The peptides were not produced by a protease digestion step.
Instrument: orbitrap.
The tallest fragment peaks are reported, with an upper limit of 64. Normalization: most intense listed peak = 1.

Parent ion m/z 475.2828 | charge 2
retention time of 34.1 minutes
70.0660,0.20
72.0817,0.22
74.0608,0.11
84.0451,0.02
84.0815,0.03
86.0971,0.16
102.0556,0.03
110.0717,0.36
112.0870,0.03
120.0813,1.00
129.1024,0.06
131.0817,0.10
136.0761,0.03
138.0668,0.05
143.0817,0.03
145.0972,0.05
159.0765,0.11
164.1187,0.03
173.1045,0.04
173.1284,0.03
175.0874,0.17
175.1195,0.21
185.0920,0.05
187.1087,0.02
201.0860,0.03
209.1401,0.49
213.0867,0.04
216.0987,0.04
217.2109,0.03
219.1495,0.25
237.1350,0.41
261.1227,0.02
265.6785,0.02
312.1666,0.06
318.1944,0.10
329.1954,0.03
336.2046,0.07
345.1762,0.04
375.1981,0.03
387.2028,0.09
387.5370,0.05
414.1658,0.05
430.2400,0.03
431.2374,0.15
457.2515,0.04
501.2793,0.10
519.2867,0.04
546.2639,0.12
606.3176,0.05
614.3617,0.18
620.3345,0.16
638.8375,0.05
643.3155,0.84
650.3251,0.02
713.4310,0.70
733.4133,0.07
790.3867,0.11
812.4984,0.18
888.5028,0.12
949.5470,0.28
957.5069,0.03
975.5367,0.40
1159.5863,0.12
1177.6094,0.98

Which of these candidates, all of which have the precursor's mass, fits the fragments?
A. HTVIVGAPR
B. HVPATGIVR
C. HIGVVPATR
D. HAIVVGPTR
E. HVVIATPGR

E fits best. The number of matched b and y ions is 2 for A, 4 for B, 2 for C, 3 for D and 9 for E.

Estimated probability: 0.99
Assignments: 175.1195 -> y(1); 329.1954 -> y(3); 430.2400 -> y(4); 501.2793 -> y(5); 614.3617 -> y(6); 713.4310 -> y(7); 812.4984 -> y(8); 237.1350 -> b(2); 336.2046 -> b(3); 312.1666 -> y(3)-17; 318.1944 -> b(3)-18; 209.1401 -> a(2); 70.0660 -> immonium P; 72.0817 -> immonium V; 74.0608 -> immonium T; 86.0971 -> immonium L/I; 110.0717 -> immonium H; 112.0870 -> immonium R-17
Likely co-fragmented peptide: SAFPDNAAR, charge 2, m/z 474.73; its peaks: 159.0765 -> b(2); 431.2374 -> y(4); 546.2639 -> y(5); 643.3155 -> y(6); 790.3867 -> y(7)